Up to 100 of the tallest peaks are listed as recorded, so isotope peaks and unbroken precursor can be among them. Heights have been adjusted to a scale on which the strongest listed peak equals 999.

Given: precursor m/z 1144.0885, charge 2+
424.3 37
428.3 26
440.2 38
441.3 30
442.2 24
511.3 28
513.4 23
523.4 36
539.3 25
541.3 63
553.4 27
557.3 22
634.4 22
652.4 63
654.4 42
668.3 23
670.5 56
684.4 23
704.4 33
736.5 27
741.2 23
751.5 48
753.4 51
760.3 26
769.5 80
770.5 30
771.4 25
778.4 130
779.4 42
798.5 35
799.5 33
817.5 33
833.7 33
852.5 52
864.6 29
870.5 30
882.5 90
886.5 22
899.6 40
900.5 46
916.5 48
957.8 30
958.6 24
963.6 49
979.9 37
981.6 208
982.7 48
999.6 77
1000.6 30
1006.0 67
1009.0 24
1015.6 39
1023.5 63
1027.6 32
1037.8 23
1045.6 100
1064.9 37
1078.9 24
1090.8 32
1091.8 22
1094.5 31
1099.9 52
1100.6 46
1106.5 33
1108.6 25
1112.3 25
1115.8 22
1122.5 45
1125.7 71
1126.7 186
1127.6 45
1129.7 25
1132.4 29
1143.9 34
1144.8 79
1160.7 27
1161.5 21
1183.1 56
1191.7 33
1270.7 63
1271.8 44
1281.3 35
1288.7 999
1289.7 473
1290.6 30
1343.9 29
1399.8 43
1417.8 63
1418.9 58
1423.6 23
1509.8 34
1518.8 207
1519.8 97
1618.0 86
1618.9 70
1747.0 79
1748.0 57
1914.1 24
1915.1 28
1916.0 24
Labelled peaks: 778.4: y6, 1023.5: y9, 1094.5: y10, 1191.7: y11, 1288.7: y12, 1417.8: y13, 1518.8: y14, 1618.0: y15, 1747.0: y16, 541.3: b6, 670.5: b7, 769.5: b8, 870.5: b9, 999.6: b10, 1509.8: b16, 1270.7: y12-H2O, 1399.8: y13-H2O, 424.3: b5-H2O, 523.4: b6-H2O, 652.4: b7-H2O, 751.5: b8-H2O, 852.5: b9-H2O, 981.6: b10-H2O, 513.4: a6, 770.5: b8 13C, 779.4: y6 13C, 982.7: b10-H2O 13C, 1000.6: b10 13C, 1289.7: y12 13C, 1418.9: y13 13C, 1519.8: y14 13C, 1618.9: y15 13C, 1748.0: y16 13C
Possible identities: {"TGGILVEVTEPPAGGMPYKQDK": "very strong, 99%"}
Molecular formula: C101H163N25O33S
Calculated mass: 2286.1566 Da
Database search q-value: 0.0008
Protein match: Methylmalonyl-CoA epimerase (H641_01898, U1FEA6)
Residues: 133-154
Organism: Cutibacterium granulosum
Measured neutral mass: 2286.162 Da
Cleavage: one end was not made by the enzyme

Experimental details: This one is from Cutibacterium granulosum DSM 20700. For digestion, trypsin was used. Data were collected with CID fragmentation on Orbitrap Fusion Lumos. Fragment masses are of low resolution, good to about 0.5 m/z.